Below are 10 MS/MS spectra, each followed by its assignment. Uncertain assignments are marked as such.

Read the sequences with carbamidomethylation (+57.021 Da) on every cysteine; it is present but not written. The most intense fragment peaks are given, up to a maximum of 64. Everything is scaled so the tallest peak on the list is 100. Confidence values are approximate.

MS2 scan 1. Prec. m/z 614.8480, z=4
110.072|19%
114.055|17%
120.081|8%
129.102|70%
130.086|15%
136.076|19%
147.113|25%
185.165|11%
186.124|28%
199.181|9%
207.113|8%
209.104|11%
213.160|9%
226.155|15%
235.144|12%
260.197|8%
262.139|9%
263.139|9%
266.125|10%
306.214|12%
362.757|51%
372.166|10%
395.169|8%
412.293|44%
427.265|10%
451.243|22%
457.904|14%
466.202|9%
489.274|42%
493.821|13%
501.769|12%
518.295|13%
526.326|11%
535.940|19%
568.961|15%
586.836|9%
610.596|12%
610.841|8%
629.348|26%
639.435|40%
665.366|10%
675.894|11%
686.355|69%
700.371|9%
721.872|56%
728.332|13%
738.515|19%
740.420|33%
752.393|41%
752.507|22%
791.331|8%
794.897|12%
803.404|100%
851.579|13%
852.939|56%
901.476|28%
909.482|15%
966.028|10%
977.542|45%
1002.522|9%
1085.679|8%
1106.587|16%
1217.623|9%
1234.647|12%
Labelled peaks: y1 147.113, y2 260.197, y5 518.295, y6 665.366, y7 752.393, y9 977.542, y9 2+ 489.274, y10 1106.587, y11 1234.647, y12 2+ 686.355, y12 3+ 457.904, y13 2+ 721.872, y14 2+ 803.404, y14 3+ 535.940, y15 2+ 852.939, y15 3+ 568.961, y16 2+ 909.482, y17 2+ 966.028, b1 114.055, b4 427.265, b7 752.507, b8 851.579, b10 1085.679, b12 2+ 675.894, b13 2+ 740.420, y1-H2O 129.102, y1-NH3 130.086, y11-NH3 1217.623, y14-NH3 2+ 794.897, precursor-NH3 4+ 610.596, VL-CO internal 185.165, GK internal 186.124, AH internal 209.104, VL internal 213.160, PK internal 226.155, VY-CO internal 235.144, VY internal 263.139, HQ internal 266.125, YAH internal 372.166, HQE internal 395.169, AHQE internal 466.202, H immonium 110.072, F immonium 120.081, Y immonium 136.076, precursor-NH3 4+ M+1 610.841
Plausible peptides:
1) (+42.01)-AGKKVLIVYAHQEPKSFNGSLK, probability 98%
Bond coverage: 16 of 21 | Observed mass: 2455.363 Da

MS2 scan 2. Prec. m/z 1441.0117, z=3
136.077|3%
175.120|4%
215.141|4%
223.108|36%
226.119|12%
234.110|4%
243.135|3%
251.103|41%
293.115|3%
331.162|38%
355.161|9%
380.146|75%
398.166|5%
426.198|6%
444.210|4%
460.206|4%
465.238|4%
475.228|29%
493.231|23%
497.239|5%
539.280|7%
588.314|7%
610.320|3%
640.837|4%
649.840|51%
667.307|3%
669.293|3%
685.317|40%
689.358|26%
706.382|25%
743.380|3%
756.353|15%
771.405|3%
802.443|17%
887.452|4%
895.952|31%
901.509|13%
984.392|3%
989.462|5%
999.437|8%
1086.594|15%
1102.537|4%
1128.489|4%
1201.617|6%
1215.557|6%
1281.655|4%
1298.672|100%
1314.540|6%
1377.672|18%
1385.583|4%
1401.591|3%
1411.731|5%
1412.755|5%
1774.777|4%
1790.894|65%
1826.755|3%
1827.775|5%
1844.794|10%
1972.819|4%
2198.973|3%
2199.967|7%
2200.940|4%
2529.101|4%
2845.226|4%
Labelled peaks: y1 175.120, y4 475.228, y5 588.314, y6 689.358, y7 802.443, y8 901.509, y10 1086.594, y11 1201.617, y12 1298.672, y12 2+ 649.840, y13 2+ 706.382, y16 1790.894, y16 2+ 895.952, y12-NH3 1281.655, y12-H2O 2+ 640.837, IT internal 215.141, SY-CO internal 223.108, EL internal 243.135, SY internal 251.103, YE internal 293.115, SYE internal 380.146, PDGQ internal 398.166, SYEL internal 493.231, PDGQV internal 497.239, PDGQVI internal 610.320, Y immonium 136.077
Plausible peptides:
1) (+43.01)-LCYVALDSEQEMAMAASSSSVEKSYELPDGQVITIGNER, probability 90%
Bond coverage: 11 of 38 | Observed mass: 4320.013 Da

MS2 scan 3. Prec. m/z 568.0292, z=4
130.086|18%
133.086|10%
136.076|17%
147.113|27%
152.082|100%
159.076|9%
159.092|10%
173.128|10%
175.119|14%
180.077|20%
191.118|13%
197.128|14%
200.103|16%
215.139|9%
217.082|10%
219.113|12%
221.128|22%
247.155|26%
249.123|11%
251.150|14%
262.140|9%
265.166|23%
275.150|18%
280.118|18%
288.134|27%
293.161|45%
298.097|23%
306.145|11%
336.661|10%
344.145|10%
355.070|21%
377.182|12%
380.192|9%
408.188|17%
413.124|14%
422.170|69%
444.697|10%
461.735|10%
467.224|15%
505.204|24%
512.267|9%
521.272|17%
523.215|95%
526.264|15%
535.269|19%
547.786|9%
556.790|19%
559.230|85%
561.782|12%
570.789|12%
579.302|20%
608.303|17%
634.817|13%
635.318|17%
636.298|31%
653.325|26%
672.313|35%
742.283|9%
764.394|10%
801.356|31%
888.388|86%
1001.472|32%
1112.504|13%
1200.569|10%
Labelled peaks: y1 147.113, y2 262.140, y3 422.170, y4 559.230, y4 2+ 280.118, y5 672.313, y5 2+ 336.661, y6 801.356, y7 888.388, y7 2+ 444.697, y8 1001.472, y9 3+ 377.182, y10 1200.569, b1 180.077, b2 293.161, b3 408.188, b4 523.215, b5 636.298, b6 764.394, b8 2+ 461.735, b9 2+ 535.269, b10 2+ 570.789, b11 2+ 634.817, y1-NH3 130.086, y9-NH3 1112.504, b2-H2O 275.150, b4-H2O 505.204, b9-H2O 2+ 526.264, b10-H2O 2+ 561.782, a1 152.082, a2 265.166, a3 380.192, a5 608.303, GT internal 159.076, FA-CO internal 191.118, AQ internal 200.103, SE internal 217.082, FA internal 219.113, TF-CO internal 221.128, TF internal 249.123, LH internal 251.150, GTF-H2O internal 288.134, HC internal 298.097, GTF internal 306.145, LDD internal 344.145, HCD internal 413.124, SELH internal 467.224, b11 2+ M+1 635.318
Plausible peptides:
1) (+42.01)-HLDDLKGTFAQLSELHCDK, probability 99%
Bond coverage: 17 of 18 | Observed mass: 2268.088 Da

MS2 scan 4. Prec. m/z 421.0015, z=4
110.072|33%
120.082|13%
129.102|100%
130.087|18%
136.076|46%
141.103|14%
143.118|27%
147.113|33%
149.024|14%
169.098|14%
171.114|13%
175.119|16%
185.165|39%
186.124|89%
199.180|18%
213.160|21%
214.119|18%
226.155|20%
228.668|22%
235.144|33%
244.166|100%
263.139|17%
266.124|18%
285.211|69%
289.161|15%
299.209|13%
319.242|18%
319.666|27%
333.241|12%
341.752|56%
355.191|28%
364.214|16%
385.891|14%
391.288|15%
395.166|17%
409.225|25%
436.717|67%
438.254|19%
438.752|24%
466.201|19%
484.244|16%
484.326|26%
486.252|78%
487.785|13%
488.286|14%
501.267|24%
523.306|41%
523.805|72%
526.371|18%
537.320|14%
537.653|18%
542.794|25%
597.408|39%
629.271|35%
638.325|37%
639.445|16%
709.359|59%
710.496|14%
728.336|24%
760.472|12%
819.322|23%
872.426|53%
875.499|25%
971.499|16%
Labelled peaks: y1 147.113, y2 244.166, y4 501.267, y5 638.325, y5 2+ 319.666, y6 709.359, y7 872.426, y7 2+ 436.717, y8 971.499, y8 2+ 486.252, y9 2+ 542.794, y14 3+ 537.320, b5 484.326, b6 597.408, b6 2+ 299.209, b7 710.496, y1-H2O 129.102, y1-NH3 130.087, y2-H2O 226.155, y4-NH3 484.244, VL-CO internal 185.165, GK internal 186.124, VL internal 213.160, VY-CO internal 235.144, VY internal 263.139, HQ internal 266.124, HQE internal 395.166, H immonium 110.072, Y immonium 136.076, y14 3+ M+1 537.653
Plausible peptides:
1) AGKKVLIVYAHQEPK, probability 99%
Bond coverage: 10 of 14 | Observed mass: 1679.977 Da

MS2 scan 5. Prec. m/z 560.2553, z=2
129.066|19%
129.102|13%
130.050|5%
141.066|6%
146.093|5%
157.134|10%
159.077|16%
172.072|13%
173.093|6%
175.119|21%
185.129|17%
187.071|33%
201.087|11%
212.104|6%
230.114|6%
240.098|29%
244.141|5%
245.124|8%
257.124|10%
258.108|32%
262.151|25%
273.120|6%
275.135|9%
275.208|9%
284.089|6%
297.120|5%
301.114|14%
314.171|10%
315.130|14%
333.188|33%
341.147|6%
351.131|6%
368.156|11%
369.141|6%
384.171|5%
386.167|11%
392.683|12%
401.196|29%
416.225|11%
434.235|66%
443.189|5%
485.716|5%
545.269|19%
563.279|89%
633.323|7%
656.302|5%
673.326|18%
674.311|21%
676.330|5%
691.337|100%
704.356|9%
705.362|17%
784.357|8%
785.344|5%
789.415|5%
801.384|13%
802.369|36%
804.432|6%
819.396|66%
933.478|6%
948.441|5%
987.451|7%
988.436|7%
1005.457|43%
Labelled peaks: y1 175.119, y2 262.151, y3 333.188, y4 434.235, y5 563.279, y6 691.337, y7 819.396, y8 948.441, y9 1005.457, b2 172.072, b3 301.114, y2-H2O 244.141, y2-NH3 245.124, y4-H2O 416.225, y5-H2O 545.269, y6-H2O 673.326, y6-NH3 674.311, y7-H2O 801.384, y7-NH3 802.369, y7-H2O 2+ 401.196, y9-H2O 987.451, y9-NH3 988.436, a3 273.120, AS-H2O internal 141.066, AS internal 159.077, TA internal 173.093, GE internal 187.071, EQ-CO internal 230.114, EQ-H2O internal 240.098, QQ internal 257.124, EQ internal 258.108, GEQ-H2O internal 297.120, GEQ internal 315.130, EQQ-H2O internal 368.156, EQQ internal 386.167, GEQQ internal 443.189
Plausible peptides:
1) (+43.01)-AGEQQETASR, probability 99%
Bond coverage: 9 of 9 | Observed mass: 1118.496 Da

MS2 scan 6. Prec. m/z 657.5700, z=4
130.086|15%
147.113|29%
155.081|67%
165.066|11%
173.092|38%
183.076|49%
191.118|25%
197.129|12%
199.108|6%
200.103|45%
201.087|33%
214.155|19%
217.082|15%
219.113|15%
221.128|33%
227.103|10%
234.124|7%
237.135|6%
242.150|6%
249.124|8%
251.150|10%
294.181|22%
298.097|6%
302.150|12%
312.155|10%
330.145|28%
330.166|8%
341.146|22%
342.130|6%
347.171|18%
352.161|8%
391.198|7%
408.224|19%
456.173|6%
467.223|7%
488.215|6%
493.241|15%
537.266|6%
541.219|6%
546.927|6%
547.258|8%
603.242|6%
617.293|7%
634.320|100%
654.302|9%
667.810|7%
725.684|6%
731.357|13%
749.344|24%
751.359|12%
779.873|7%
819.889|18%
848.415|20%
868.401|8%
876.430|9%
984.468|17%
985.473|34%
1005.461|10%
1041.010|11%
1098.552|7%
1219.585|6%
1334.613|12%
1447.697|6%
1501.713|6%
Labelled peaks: y1 147.113, y2 294.181, y3 408.224, y4 537.266, y5 634.320, y6 749.344, y7 848.415, y8 985.473, y8 2+ 493.241, y9 1098.552, y12 1501.713, y12 2+ 751.359, y13 2+ 819.889, y13 3+ 546.927, y14 2+ 876.430, y16 2+ 984.468, y17 2+ 1041.010, b2 201.087, y1-NH3 130.086, y3-NH3 391.198, y5-NH3 617.293, b2-H2O 183.076, b3-H2O 330.145, a2 173.092, FA-CO internal 191.118, PE-CO internal 199.108, AQ internal 200.103, QL-CO internal 214.155, SE internal 217.082, FA internal 219.113, TF-CO internal 221.128, PE internal 227.103, HV internal 237.135, QL internal 242.150, TF internal 249.124, LH internal 251.150, HC internal 298.097, VDP internal 312.155, LSE internal 330.166, PEN internal 341.146, DPE internal 342.130, FAQ internal 347.171, HVD internal 352.161, DPEN internal 456.173, SELH internal 467.223, PENF internal 488.215, HCDK internal 541.219, y13 3+ M+1 547.258
Plausible peptides:
1) (+42.01)-GTFAQLSELHCDKLHVDPENFK, probability 99%
Bond coverage: 15 of 21 | Observed mass: 2626.251 Da

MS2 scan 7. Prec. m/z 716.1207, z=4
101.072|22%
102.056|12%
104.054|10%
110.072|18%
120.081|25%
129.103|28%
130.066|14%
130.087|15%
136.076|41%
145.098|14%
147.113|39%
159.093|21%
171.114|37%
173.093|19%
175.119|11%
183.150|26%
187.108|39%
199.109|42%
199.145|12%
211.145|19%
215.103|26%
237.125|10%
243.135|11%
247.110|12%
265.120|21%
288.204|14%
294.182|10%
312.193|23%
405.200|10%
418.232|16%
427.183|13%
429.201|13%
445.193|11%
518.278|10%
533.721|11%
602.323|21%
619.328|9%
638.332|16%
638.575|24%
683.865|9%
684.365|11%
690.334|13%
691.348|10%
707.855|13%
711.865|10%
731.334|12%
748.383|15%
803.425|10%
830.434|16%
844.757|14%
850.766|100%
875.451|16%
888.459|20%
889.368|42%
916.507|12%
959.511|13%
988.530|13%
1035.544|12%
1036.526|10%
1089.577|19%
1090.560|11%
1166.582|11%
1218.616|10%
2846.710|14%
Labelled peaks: y1 147.113, y4 418.232, y7 748.383, y13 2+ 683.865, y23 3+ 850.766, y23 4+ 638.332, y24 3+ 888.459, b2 199.109, b3 312.193, y1-H2O 129.103, y1-NH3 130.087, y15-H2O 2+ 803.425, y22-NH3 2+ 1218.616, b3-H2O 294.182, a2 171.114, precursor-NH3 4+ 711.865, Q immonium 101.072, E immonium 102.056, H immonium 110.072, y13 2+ M+1 684.365
Plausible peptides:
1) TPLPTLNERDTEQPTLGHLDSKPSSK, probability 60%
Observed mass: 2860.454 Da

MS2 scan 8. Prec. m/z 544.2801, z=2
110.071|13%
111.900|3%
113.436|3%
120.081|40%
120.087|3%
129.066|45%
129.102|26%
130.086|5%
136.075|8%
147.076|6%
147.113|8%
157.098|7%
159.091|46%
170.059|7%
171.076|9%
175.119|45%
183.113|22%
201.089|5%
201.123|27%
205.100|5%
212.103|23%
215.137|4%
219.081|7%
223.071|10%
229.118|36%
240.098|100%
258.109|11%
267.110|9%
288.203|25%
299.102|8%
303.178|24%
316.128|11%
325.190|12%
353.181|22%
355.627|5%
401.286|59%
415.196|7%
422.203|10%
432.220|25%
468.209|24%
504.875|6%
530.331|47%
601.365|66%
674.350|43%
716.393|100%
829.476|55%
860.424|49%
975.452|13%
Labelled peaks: y1 175.119, y2 288.203, y3 401.286, y4 530.331, y5 601.365, y6 716.393, y7 829.476, b2 258.109, b2-H2O 240.098, b3-H2O 353.181, b4-H2O 468.209, AE internal 201.089, LD-CO internal 201.123, LD internal 229.118
Plausible peptides:
1) EQLDAELLR as its M+1 isotope, probability 90%
Bond coverage: 7 of 8 | Observed mass: 1086.546 Da (M+1 peak)

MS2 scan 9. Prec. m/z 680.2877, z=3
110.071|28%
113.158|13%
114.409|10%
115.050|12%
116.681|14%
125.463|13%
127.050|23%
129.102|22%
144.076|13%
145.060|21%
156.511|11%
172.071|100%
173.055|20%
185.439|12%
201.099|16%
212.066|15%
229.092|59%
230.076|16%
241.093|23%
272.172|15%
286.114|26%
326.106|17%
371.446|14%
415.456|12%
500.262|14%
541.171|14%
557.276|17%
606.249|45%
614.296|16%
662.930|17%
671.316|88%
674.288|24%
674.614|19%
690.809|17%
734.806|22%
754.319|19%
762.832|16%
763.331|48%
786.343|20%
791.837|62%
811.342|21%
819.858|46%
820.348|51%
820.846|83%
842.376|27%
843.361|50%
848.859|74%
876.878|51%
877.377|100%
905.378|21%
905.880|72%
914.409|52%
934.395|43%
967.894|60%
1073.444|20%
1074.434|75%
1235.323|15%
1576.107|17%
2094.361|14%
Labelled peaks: y2 272.172, y6 500.262, y7 557.276, y8 614.296, y9 671.316, y10 786.343, y11 843.361, y12 914.409, y13 1074.434, y14 2+ 606.249, y17 2+ 734.806, y18 2+ 763.331, y19 2+ 791.837, y20 2+ 820.348, y21 2+ 848.859, y22 2+ 877.377, y23 2+ 905.880, y24 2+ 934.395, b2 172.071, b3 229.092, b4 286.114, y18-H2O 2+ 754.319, b3-NH3 212.066, b5-NH3 326.106, b12-NH3 811.342, a2 144.076, a3 201.099, precursor-H2O 3+ 674.288, precursor-NH3 3+ 674.614, GG internal 115.050, GS-H2O internal 127.050, GS internal 145.060, GN(+0.98) internal 173.055, GN(+0.98)G internal 230.076, H immonium 110.071, y20 2+ M+1 820.846
Plausible peptides:
1) NGGGGGGGGSGLHCAGN(+0.98)GGGGGGGPR, probability 99%
Bond coverage: 18 of 25 | Observed mass: 2037.841 Da

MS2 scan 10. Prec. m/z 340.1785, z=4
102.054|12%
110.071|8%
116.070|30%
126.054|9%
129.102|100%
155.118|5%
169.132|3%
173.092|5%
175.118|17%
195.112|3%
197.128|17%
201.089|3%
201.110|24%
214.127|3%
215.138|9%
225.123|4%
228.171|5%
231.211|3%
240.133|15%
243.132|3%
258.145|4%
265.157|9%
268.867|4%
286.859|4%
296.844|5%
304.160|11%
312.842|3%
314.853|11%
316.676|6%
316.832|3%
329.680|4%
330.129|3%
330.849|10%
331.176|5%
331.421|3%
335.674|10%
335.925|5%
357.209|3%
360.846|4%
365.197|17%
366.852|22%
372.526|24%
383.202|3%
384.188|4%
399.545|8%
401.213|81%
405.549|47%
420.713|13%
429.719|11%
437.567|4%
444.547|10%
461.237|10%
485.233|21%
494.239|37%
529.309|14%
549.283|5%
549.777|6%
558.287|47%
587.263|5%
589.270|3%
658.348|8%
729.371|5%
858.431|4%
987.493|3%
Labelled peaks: y1 175.118, y2 304.160, y3 401.213, y3 2+ 201.110, y4 529.309, y4 2+ 265.157, y5 658.348, y5 2+ 329.680, y6 2+ 365.197, y7 858.431, y7 2+ 429.719, y8 2+ 494.239, y9 2+ 558.287, y9 3+ 372.526, y10 3+ 405.549, b2 243.132, y3-H2O 383.202, y3-NH3 384.188, y7-H2O 2+ 420.713, y8-H2O 2+ 485.233, y9-H2O 2+ 549.283, y9-NH3 2+ 549.777, b2-H2O 225.123, a1 116.070, a2 215.138, precursor-H2O 4+ 335.674, precursor-NH3 4+ 335.925, VK internal 228.171, KE-H2O internal 240.133, KE internal 258.145, EEA internal 330.129, VKE internal 357.209, E immonium 102.054
Plausible peptides:
1) (+42.01)-TVKEEAEKPER, probability 99%
Bond coverage: 10 of 10 | Observed mass: 1356.685 Da

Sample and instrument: organism=Homo sapiens. Proteolysis: trypsin. Peptides were fragmented with HCD.